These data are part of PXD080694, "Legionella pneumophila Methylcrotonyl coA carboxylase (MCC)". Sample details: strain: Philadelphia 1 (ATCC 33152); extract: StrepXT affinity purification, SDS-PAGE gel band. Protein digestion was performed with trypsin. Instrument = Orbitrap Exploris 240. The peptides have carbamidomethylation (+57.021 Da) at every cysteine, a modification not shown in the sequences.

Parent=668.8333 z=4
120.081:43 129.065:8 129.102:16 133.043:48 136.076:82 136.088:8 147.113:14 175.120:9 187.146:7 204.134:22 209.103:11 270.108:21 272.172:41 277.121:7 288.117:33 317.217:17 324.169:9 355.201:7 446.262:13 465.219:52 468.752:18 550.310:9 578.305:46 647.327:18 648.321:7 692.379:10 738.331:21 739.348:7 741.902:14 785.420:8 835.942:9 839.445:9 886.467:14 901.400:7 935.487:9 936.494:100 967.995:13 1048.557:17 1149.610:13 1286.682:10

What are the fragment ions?
147.113 y1, 204.134 y2, 317.217 y3, 446.262 y4, 935.487 y8, 1048.557 y9, 1149.610 y10, 1286.682 y11, 741.902 y13 2+, 785.420 y14 2+, 835.942 y15 2+, 886.467 y16 2+, 967.995 y17 2+, 209.103 b2, 465.219 b5, 578.305 b6, 738.331 b7, 901.400 b8, 129.102 y1-H2O, 550.310 a6, 129.065 int(GA), 120.081 Imm-F, 133.043 Imm-C(cam), 136.076 Imm-Y

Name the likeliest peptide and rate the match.
HAQGAICYTTSPVHTLDNFLELGK - confident, 99%

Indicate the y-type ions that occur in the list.
y1, y2, y3, y4, y8, y9, y10, y11, y13, y14, y15, y16 and y17.